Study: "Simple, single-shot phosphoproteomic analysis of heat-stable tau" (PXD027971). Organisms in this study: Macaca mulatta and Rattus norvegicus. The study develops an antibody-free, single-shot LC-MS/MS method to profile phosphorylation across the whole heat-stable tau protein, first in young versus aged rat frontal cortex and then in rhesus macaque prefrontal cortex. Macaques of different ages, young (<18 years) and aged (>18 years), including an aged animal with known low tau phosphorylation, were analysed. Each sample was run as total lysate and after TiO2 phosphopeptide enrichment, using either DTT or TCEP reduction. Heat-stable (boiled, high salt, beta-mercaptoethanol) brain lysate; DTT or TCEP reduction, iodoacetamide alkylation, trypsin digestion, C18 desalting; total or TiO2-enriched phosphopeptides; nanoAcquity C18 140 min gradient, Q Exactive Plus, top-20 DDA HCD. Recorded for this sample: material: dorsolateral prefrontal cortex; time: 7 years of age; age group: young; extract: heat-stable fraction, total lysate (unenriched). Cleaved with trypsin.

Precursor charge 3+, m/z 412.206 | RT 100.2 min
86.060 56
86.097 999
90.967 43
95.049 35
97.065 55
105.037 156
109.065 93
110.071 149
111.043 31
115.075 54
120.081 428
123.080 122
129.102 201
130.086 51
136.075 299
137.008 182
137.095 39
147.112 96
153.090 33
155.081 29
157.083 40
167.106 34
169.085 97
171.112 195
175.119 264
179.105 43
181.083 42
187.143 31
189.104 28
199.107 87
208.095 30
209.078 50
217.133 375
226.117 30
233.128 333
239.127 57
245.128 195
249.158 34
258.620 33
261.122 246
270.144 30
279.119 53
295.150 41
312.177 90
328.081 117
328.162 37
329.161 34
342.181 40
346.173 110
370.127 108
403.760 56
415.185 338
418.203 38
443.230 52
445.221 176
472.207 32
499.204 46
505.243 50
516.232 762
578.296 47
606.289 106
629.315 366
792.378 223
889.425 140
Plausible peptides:
  TPFPYITCHR (99%)
PTMs: none | Monoisotopic mass: 1233.5965 Da | Cleavages seen: 8 of 9 | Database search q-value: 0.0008 | Neutral mass: 1233.596 Da | Stretches of unproven order: T1-P2
Fragment annotation: [(86.10, "L/I immonium"), (110.07, "H immonium"), (120.08, "F immonium"), (136.08, "Y immonium"), (171.11, "a2"), (175.12, "y1"), (199.11, "b2"), (208.10, "y3²⁺"), (217.13, "int. PF-CO"), (233.13, "int. PY-CO"), (245.13, "int. PF"), (258.62, "y4²⁺"), (261.12, "int. PY"), (295.15, "y2-NH3"), (312.18, "y2"), (328.16, "b3-H2O"), (342.18, "int. PFP"), (346.17, "b3"), (415.19, "y3"), (443.23, "b4"), (445.22, "y7²⁺"), (499.20, "y4-NH3"), (505.24, "int. PFPY"), (516.23, "y4"), (578.30, "a5"), (606.29, "b5"), (629.32, "y5"), (792.38, "y6"), (889.43, "y7")]